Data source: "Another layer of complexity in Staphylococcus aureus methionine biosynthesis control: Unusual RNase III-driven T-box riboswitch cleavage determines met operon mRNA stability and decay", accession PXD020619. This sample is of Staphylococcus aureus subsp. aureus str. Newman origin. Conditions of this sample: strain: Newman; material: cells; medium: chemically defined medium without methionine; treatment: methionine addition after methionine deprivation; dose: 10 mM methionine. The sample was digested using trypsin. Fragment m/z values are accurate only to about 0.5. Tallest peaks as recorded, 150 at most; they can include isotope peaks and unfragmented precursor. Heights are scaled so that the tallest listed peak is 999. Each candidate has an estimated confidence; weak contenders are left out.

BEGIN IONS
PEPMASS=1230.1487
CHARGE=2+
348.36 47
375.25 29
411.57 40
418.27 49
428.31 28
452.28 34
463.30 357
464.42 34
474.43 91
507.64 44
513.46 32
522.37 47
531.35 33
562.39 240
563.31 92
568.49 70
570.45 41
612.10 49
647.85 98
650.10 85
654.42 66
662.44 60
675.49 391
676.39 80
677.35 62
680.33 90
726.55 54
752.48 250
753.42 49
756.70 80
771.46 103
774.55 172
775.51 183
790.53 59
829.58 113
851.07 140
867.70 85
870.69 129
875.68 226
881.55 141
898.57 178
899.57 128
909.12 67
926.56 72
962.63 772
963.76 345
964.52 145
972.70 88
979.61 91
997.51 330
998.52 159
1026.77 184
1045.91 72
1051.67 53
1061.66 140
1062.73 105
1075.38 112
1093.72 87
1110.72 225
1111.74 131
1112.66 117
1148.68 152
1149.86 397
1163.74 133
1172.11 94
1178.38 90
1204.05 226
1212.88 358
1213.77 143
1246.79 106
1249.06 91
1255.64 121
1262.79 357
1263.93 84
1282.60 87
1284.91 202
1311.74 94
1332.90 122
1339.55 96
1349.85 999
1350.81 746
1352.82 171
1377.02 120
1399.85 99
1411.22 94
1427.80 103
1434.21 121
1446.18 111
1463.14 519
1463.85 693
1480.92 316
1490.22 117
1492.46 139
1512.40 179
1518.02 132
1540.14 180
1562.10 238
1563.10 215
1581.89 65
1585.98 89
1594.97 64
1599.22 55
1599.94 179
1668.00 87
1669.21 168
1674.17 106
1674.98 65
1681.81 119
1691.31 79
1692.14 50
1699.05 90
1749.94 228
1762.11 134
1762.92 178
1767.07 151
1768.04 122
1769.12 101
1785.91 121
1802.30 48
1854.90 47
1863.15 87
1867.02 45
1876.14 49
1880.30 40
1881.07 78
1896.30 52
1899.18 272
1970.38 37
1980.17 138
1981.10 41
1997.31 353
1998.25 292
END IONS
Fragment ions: 348.36 is y2 | 463.30 is y3 | 562.39 is y4 | 675.49 is y5 | 774.55 is y6 | 875.68 is y7 | 962.63 is y8 | 1061.66 is y9 | 1148.68 is y10 | 1262.79 is y11 | 1349.85 is y12 | 1562.10 is y14 | 1762.11 is y16 | 898.57 is b8 | 997.51 is b9 | 1110.72 is b10 | 1311.74 is b12 | 1997.31 is b19 | 568.49 is b5-NH3 | 752.48 is b7-NH3 | 881.55 is b8-NH3 | 979.61 is b9-H2O | 1093.72 is b10-NH3 | 1668.00 is b16-H2O | 1767.07 is b17-H2O | 1881.07 is b18-NH3 | 1980.17 is b19-NH3 | 428.31 is a4 | 464.42 is y3 isotope | 563.31 is y4 isotope | 676.39 is y5 isotope | 753.42 is b7-NH3 isotope | 899.57 is b8 isotope | 963.76 is y8 isotope | 998.52 is b9 isotope | 1062.73 is y9 isotope | 1111.74 is b10 isotope | 1263.93 is y11 isotope | 1350.81 is y12 isotope | 1563.10 is y14 isotope | 1762.92 is y16 isotope | 1981.10 is b19-NH3 isotope | 1998.25 is b19 isotope
Suggested sequence: QLVDEIAEVLSNSVSTVIVDYR[Label:13C(6)15N(4)]
Confidence in the match: 0.99
Next best: none in contention
PTMs: a heavy SILAC label on R22
Matched intensity: 47%
Backbone bonds with an ion: 14 of 21
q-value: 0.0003
From protein: Large ribosomal subunit protein uL10 (rplJ, A6QEJ1)
Species: Staphylococcus aureus